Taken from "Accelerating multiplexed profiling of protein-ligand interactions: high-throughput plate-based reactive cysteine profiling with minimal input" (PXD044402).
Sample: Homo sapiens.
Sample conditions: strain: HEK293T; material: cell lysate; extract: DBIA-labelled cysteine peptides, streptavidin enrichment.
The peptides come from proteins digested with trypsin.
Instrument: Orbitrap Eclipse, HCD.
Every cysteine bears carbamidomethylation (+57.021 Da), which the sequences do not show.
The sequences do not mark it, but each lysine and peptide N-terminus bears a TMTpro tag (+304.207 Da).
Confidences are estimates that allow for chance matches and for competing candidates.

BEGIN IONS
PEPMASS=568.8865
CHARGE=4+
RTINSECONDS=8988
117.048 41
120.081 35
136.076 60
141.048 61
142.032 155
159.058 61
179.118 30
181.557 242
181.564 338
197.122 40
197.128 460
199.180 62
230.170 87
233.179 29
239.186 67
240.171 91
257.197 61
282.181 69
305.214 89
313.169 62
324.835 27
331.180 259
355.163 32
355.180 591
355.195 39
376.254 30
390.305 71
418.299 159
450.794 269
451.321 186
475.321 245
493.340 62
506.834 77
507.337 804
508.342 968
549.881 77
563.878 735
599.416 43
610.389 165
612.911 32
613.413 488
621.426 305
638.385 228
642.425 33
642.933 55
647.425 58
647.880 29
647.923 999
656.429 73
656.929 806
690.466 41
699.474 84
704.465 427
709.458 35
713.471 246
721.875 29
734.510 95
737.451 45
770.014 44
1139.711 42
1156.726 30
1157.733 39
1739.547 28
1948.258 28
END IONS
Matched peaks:
| m/z | ion |
|---|---|
| 451.321 | y1 |
| 508.342 | y2 |
| 621.426 | y3 |
| 734.510 | y4 |
| 450.794 | b2++ |
| 507.337 | b3++ |
| 563.878 | b4++ |
| 613.413 | b5++ |
| 656.929 | b6++ |
| 713.471 | b7++ |
| 770.014 | b8++ |
| 647.923 | b6-H2O++ |
| 704.465 | b7-H2O++ |
| 136.076 | immonium Y |
| 305.214 | tag ion |
Ranked matches: {"KYILVSLILLGK": "confident"}
Formula: C91[13C]21H193N17[15N]6O24
Theoretical neutral mass: 2271.5115 Da
Error: +2.3 ppm
Backbone bonds with an ion: 10 of 11
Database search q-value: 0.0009
Protein match: COP9 signalosome complex subunit 3 (COPS3, Q9UNS2)
Species: Homo sapiens
Precursor neutral mass: 2271.517 Da